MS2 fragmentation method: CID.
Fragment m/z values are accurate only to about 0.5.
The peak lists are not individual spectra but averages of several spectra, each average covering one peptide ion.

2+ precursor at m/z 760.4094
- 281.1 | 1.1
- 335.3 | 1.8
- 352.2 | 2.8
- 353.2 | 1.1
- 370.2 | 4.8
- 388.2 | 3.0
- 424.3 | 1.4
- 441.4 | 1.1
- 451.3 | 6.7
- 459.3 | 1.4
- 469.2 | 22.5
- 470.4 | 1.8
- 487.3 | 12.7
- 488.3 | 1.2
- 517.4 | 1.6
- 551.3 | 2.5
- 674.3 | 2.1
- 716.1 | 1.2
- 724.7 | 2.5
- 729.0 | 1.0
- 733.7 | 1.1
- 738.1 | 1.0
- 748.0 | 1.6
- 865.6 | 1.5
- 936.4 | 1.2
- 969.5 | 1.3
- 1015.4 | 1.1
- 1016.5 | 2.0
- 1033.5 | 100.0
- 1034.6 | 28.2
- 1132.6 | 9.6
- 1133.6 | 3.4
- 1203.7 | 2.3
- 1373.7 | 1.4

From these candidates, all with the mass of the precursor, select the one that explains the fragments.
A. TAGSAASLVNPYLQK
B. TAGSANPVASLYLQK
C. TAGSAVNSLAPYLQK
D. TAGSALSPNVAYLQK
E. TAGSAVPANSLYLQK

Candidate E: TAGSAVPANSLYLQK. Looking at matched b and y ions, we get 9 for A, 7 for B, 10 for C, 7 for D and 13 for E.

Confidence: high
Peak annotations: 469.2 = b6-H2O, 470.4 = b6-H2O iso1, 487.3 = b6, 488.3 = b6 iso1, 551.3 = y4, 674.3 = y13++, 969.5 = b11, 1033.5 = y9, 1034.6 = y9 iso1, 1132.6 = y10 or b12, 1203.7 = y11, 1373.7 = b14